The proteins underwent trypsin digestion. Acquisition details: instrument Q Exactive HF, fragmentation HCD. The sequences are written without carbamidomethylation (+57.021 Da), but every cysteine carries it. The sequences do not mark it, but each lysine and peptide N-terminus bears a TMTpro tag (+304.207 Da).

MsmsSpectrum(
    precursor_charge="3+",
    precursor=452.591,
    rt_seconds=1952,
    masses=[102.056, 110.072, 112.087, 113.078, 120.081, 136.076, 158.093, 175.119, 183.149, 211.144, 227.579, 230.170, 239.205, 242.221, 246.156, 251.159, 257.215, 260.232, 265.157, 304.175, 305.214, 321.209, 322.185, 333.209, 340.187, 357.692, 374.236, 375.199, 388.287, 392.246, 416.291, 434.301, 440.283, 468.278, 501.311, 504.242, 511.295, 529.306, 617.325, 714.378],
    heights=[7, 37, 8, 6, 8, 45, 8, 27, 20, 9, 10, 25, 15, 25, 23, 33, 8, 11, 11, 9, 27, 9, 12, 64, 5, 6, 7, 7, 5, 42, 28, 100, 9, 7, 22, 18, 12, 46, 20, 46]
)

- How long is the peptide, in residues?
  The peptide is 9 residues long.

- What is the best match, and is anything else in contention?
  SHIPLEEAR, probability 99%

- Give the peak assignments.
  * 102.06 = imm E
* 110.07 = imm H
* 112.09 = imm R-NH3
* 158.09 = y1-NH3
* 175.12 = y1
* 246.16 = y2
* 265.16 = b2^2
* 305.21 = tag ion
* 340.19 = internal PLE
* 357.69 = y6^2
* 375.20 = y3
* 392.25 = b1
* 501.31 = a2
* 504.24 = y4
* 511.30 = b2-H2O
* 529.31 = b2
* 617.33 = y5
* 714.38 = y6

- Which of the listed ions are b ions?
  b1 and b2.

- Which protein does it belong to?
  NADP-dependent malic enzyme 4, chloroplastic (NADP-ME4, Q9CA83), residues 413 to 421 (shared; other genes: 2).

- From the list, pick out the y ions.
  y1, y2, y3, y4, y5 and y6.